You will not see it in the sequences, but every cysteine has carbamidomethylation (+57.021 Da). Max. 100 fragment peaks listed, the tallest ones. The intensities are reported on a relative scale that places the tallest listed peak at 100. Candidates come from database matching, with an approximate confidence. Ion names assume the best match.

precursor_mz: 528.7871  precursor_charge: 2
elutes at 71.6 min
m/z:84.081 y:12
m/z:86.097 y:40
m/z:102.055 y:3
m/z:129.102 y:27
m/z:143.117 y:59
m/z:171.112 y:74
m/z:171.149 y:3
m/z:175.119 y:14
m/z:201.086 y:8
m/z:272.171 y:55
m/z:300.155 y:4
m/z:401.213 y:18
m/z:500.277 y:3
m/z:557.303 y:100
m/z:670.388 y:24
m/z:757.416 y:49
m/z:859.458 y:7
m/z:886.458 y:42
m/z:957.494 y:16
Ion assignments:
| m/z | ion |
|---|---|
| 171.112 | b2+ |
| 143.117 | a2+ |
| 272.171 | y2+ |
| 757.416 | y7+ |
| 886.458 | y8+ |
| 86.097 | immonium L/I |
| 670.388 | y6+ |
| 401.213 | y3+ |
| 957.494 | y9+ |
| 175.119 | y1+ |
| 201.086 | int. AE |
| 300.155 | b3+ |
| 102.055 | immonium E |
| 500.277 | b5+ |
Candidate peptides: {"VAESLGVEPR": "confident"}
PTMs: none; Precursor error: -1.4 ppm; Intensity explained: 73%; Source protein: RNA polymerase sigma factor RpoH (rpoH, Q7CCA6); Protein positions: 158-167; Observed mass: 1055.560 Da

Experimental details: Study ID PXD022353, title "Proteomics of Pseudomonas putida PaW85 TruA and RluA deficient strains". Taxonomy: Pseudomonas putida KT2440. Conditions of this sample: strain: PaW85 (KT2440 isogenic); material: whole cells; genotype: wild type; medium: M9 glucose + casamino acids; time: mid-log phase. Protein digestion was performed with trypsin. Acquisition was done on LTQ Orbitrap XL.